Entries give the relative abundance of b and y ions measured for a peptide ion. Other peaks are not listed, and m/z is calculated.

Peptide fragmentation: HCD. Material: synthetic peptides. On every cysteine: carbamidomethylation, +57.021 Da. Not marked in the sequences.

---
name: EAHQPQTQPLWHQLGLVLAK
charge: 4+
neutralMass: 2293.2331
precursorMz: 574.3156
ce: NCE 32
peaks:
  147.113: 11  # y1
  201.087: 5  # b2
  218.150: 12  # y2
  331.234: 10  # y3
  338.146: 6  # b3
  346.162: 3  # b6++
  396.685: 7  # b7++
  430.302: 6  # y4
  458.947: 9  # y12+++
  460.715: 2  # b8++
  466.204: 18  # b4
  489.808: 10  # y9++
  543.386: 2  # y5
  582.848: 21  # y10++
  600.408: 10  # y6
  639.390: 7  # y11++
  687.916: 100  # y12++
  691.316: 9  # b6
  713.492: 8  # y7
  792.363: 5  # b7
  802.470: 5  # y14++
  841.551: 11  # y8
  920.422: 2  # b8
  978.609: 12  # y9
  1164.689: 5  # y10
  1374.826: 2  # y12

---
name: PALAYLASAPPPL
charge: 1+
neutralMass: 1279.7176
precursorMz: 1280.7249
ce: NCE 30
peaks:
  169.097: 4  # b2
  229.155: 15  # y2
  282.181: 12  # b3
  326.207: 38  # y3
  353.218: 17  # b4
  423.260: 100  # y4
  516.282: 19  # b5
  629.366: 15  # b6
  700.403: 11  # b7
  787.435: 7  # b8
  858.472: 3  # b9

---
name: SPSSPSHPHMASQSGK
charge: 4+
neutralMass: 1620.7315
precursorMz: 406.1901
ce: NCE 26
peaks:
  147.113: 12  # y1
  185.092: 39  # b2
  204.134: 13  # y2
  272.124: 7  # b3
  291.166: 44  # y3
  354.671: 4  # y7++
  359.156: 4  # b4
  372.835: 5  # b11+++
  419.225: 13  # y4
  421.868: 100  # y12+++
  423.200: 14  # y8++
  450.879: 6  # y13+++
  457.709: 27  # b9++
  471.727: 55  # y9++
  479.889: 13  # y14+++
  506.257: 52  # y5
  512.240: 31  # y15+++
  540.256: 15  # y10++
  558.748: 14  # b11++
  577.294: 36  # y6
  583.772: 15  # y11++
  632.299: 99  # y12++
  675.815: 19  # y13++
  708.334: 16  # y7
  719.331: 25  # y14++
  845.393: 5  # y8
  942.446: 23  # y9

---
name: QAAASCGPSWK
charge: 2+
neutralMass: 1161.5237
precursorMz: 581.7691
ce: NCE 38
peaks:
  147.113: 39  # y1
  200.103: 36  # b2
  271.140: 22  # b3
  333.192: 52  # y2
  367.668: 3  # y6++
  420.224: 15  # y3
  517.277: 53  # y4
  574.298: 89  # y5
  734.329: 58  # y6
  821.361: 100  # y7
  892.398: 48  # y8
  963.435: 62  # y9
  1034.472: 14  # y10

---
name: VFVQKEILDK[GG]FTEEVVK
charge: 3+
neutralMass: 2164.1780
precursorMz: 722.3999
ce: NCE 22
peaks:
  147.113: 14  # y1
  246.181: 7  # y2
  247.144: 42  # b2
  345.250: 2  # y3
  346.213: 9  # b3
  474.271: 7  # b4
  536.805: 3  # b9++
  547.298: 26  # y8++
  603.335: 9  # y5
  604.812: 22  # y9++
  657.874: 18  # b10++
  661.354: 21  # y10++
  704.383: 40  # y6
  717.896: 10  # y11++
  731.409: 24  # b6
  781.932: 5  # b12++
  782.417: 6  # y12++
  844.493: 19  # b7
  846.464: 20  # y13++
  851.451: 28  # y7
  910.494: 32  # y14++
  910.975: 31  # b14++
  957.577: 15  # b8
  960.028: 92  # y15++
  960.509: 100  # b15++
  1010.044: 16  # b16++
  1033.562: 15  # y16++
  1072.604: 12  # b9
  1093.589: 5  # y8
  1208.616: 7  # y9

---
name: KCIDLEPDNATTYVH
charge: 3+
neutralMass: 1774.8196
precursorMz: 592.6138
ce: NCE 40
peaks:
  156.077: 100  # y1
  255.145: 28  # y2
  289.133: 6  # b2
  402.217: 11  # b3
  418.208: 11  # y3
  509.235: 1  # y9++
  517.244: 23  # b4
  519.256: 12  # y4
  620.304: 11  # y5
  630.328: 16  # b5
  691.341: 3  # y6
  759.371: 15  # b6
  805.384: 4  # y7
  920.411: 3  # y8
  971.450: 3  # b8

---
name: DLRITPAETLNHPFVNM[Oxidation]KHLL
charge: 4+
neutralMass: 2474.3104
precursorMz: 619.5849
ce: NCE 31
peaks:
  132.102: 35  # y1
  229.118: 17  # b2
  245.186: 17  # y2
  300.179: 17  # b5++
  348.706: 22  # b6++
  382.245: 17  # y3
  384.224: 17  # b7++
  385.219: 4  # b3
  448.745: 9  # b8++
  498.303: 13  # b4
  499.269: 4  # b9++
  510.340: 4  # y4
  527.285: 17  # y13+++
  557.807: 17  # y9++
  599.351: 100  # b5
  626.337: 30  # y10++
  657.375: 9  # y5
  681.362: 9  # b12++
  683.358: 22  # y11++
  739.900: 22  # y12++
  767.441: 52  # b7
  771.418: 17  # y6
  782.079: 4  # b20+++
  787.435: 4  # y20+++
  790.424: 43  # y13++
  803.423: 9  # b14++
  854.946: 39  # y14++
  890.464: 17  # y15++
  896.484: 30  # b8
  938.991: 13  # y16++
  997.531: 9  # b9
  1114.608: 13  # y9

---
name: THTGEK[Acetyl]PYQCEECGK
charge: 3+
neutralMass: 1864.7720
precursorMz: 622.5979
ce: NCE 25
peaks:
  147.113: 2  # y1
  204.134: 6  # y2
  239.114: 7  # b2
  340.162: 5  # b3
  348.669: 32  # b6++
  364.165: 8  # y3
  391.644: 10  # y6++
  397.196: 24  # b7++
  455.673: 8  # y7++
  478.727: 18  # b8++
  493.208: 9  # y4
  526.226: 8  # b5
  542.757: 18  # b9++
  585.731: 71  # y9++
  670.784: 4  # y10++
  687.293: 4  # b11++
  696.331: 100  # b6
  751.814: 2  # b12++
  782.281: 71  # y6
  793.384: 2  # b7
  814.340: 8  # y13++
  831.830: 2  # b13++
  910.339: 45  # y7
  956.447: 15  # b8
  1073.403: 11  # y8
  1084.506: 9  # b9
  1170.455: 23  # y9

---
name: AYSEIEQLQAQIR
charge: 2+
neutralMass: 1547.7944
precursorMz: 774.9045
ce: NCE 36
peaks:
  175.119: 44  # y1
  235.108: 35  # b2
  288.203: 11  # y2
  322.140: 16  # b3
  416.262: 9  # y3
  451.182: 7  # b4
  487.299: 31  # y4
  615.357: 50  # y5
  728.441: 44  # y6
  856.500: 57  # y7
  985.543: 100  # y8
  1098.627: 42  # y9
  1227.669: 14  # y10
  1314.701: 21  # y11

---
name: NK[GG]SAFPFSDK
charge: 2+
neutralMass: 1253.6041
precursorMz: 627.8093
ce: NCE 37
peaks:
  147.113: 11  # y1
  262.140: 12  # y2
  349.172: 26  # y3
  357.188: 23  # b2
  444.220: 3  # b3
  496.240: 10  # y4
  570.788: 3  # y9++
  593.293: 100  # y5
  662.326: 4  # b5
  740.361: 23  # y6
  811.398: 18  # y7
  898.430: 55  # y8
  1140.568: 4  # y9